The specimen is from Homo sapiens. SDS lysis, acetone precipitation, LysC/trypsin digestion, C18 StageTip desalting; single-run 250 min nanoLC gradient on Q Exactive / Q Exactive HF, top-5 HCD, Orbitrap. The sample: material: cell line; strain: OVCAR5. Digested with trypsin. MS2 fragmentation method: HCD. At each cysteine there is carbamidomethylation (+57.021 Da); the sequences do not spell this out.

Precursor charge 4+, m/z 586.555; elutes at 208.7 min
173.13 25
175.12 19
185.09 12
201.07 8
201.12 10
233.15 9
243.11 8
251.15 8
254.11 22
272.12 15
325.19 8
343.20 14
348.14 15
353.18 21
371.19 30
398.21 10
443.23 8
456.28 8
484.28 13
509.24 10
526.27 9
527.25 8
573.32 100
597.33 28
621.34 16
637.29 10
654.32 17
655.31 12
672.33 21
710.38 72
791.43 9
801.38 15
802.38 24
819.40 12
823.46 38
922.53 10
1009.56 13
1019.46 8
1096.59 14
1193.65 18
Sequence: QNSLTQFMSIPSSVIHPAMVR, probability 0.99
Molecular formula: C102H167N29O30S2 | Theoretical neutral mass: 2342.1875 Da | Intensity explained: 82% | Bond coverage: 12 of 20 | From protein: Translation initiation factor eIF2B subunit delta (EIF2B4, Q9UI10) | Residues: 189-209 | Protein's organism: Homo sapiens
Peak assignments: y5 (573.32) | y6 (710.38) | y7 (823.46) | int. PSSV (371.19) | y11^2 (597.33) | int. SL-CO (173.13) | b7-NH3 (802.38) | int. PSS-H2O (254.11) | b6 (672.33) | y1 (175.12) | y11 (1193.65) | b6-H2O (654.32) | int. PSSVIH (621.34) | int. PSS (272.12) | b7-H2O (801.38) | y10 (1096.59) | int. LTQ (343.20) | y9 (1009.56) | int. PS (185.09) | b7 (819.40) | y8 (922.53) | int. SL (201.12) | b5-H2O (526.27) | b2 (243.11) | int. LTQ-H2O (325.19) | b9-H2O (1019.46) | b4 (443.23) | int. IH (251.15)